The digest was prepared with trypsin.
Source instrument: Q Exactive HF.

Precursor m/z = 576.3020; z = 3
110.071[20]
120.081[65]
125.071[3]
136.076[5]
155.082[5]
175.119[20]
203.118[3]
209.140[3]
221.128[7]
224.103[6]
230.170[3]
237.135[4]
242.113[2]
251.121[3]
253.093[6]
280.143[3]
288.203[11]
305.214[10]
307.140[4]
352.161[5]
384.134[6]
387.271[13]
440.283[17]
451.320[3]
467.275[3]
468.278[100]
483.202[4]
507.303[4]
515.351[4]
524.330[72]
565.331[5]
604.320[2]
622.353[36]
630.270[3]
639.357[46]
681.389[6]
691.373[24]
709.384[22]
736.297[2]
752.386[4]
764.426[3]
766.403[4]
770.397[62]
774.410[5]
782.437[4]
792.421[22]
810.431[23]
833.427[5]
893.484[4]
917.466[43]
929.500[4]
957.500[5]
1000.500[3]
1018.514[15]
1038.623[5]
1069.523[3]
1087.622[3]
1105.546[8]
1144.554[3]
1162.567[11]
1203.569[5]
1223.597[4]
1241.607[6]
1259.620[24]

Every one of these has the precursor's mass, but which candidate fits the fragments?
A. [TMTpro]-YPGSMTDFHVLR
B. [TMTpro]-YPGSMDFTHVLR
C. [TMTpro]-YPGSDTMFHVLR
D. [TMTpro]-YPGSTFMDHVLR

Best fit: D

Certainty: very high
Peak annotations: 468.278 = b(1) | 524.330 = y(4) | 120.081 = imm. F | 770.397 = y(6) | 639.357 = y(5) | 917.466 = y(7) | 622.353 = b(3) | 691.373 = b(4)-18 | 1259.620 = y(11) | 810.431 = b(5) | 709.384 = b(4) | 792.421 = b(5)-18 | 110.071 = imm. H | 175.119 = y(1) | 440.283 = a(1) | 1018.514 = y(8) | 387.271 = y(3) | 1162.567 = y(10) | 288.203 = y(2) | 305.214 = whole tag | 1105.546 = y(9) | 253.093 = int(DH) | 384.134 = int(MDH) | 224.103 = int(PGS-18) | 681.389 = a(4) | 1241.607 = y(11)-18 | 352.161 = int(DHV) | 565.331 = b(2) | 1203.569 = b(8) | 155.082 = int(PG) | 957.500 = b(6) | 136.076 = imm. Y | 782.437 = a(5) | 237.135 = int(HV) | 483.202 = int(MDHV) | 929.500 = a(6) | 752.386 = y(6)-18 | 507.303 = y(4)-17 | 209.140 = int(HV-28) | 1000.500 = y(8)-18 | 1144.554 = y(10)-18 | 242.113 = int(PGS)